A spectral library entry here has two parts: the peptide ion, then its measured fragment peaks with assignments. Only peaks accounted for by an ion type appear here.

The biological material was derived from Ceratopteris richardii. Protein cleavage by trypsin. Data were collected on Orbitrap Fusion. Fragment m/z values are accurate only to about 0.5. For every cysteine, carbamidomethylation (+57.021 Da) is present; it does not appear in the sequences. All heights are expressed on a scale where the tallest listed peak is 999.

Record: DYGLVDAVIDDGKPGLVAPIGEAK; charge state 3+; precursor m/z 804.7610
251.2 62 a(2)
279.1 56 b(2)
336.1 123 b(3)
421.3 43 a(4)
449.2 114 b(4)
526.5 303 y(11)^2+
548.4 97 b(5)
614.4 104 y(6)
619.0 98 y(13)^2+
676.6 82 y(14)^2+
685.4 136 y(7)
686.4 41 y(7) isotope
734.2 357 y(15)^2+
784.5 118 y(8)
785.6 36 y(8) isotope
790.7 432 y(16)^2+
833.5 124 b(8)
834.5 77 b(8) isotope
840.2 287 y(17)^2+
864.6 80 b(17)^2+
875.8 105 y(18)^2+
933.2 859 y(19)^2+
946.5 113 b(9)
947.5 52 b(9) isotope
982.8 999 y(20)^2+
1051.7 101 y(11)
1052.7 57 y(11) isotope
1067.9 549 y(22)^2+
1176.6 35 b(11)
1361.7 127 b(13)
1362.8 80 b(13) isotope
Reliability: 99%

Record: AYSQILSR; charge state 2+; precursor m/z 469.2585
207.1 39 a(2)
217.2 30 b(2)-H2O
235.1 90 b(2)
262.2 66 y(2)
460.0 999 prec-H2O^2+
563.3 63 b(5)
616.3 37 y(5)
703.4 239 y(6)
704.4 87 y(6) isotope
Reliability: 95%

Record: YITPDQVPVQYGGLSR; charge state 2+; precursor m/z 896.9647
440.3 64 y(8)^2+
489.3 62 y(5)
652.4 65 y(6)
708.5 800 y(13)^2+
759.0 654 y(14)^2+
780.3 49 y(7)
799.5 80 b(7)-H2O
800.4 85 b(7)-NH3
817.4 261 b(7)
818.5 45 b(7) isotope
879.5 169 y(8)
976.6 999 y(9)
977.5 280 y(9) isotope
1075.6 91 y(10)
1141.7 63 b(10)
1203.8 52 y(11)
1318.7 47 y(12)
1415.7 246 y(13)
1416.8 75 y(13) isotope
1516.9 54 y(14)
Reliability: 99%

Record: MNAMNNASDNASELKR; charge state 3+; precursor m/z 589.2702
246.1 72 b(2)
510.5 89 y(9)^2+
603.0 92 y(11)^2+
659.8 289 y(12)^2+
725.6 434 y(13)^2+
761.1 999 y(14)^2+
800.6 34 y(7)-NH3
817.9 290 y(7) or y(15)^2+
Reliability: 99%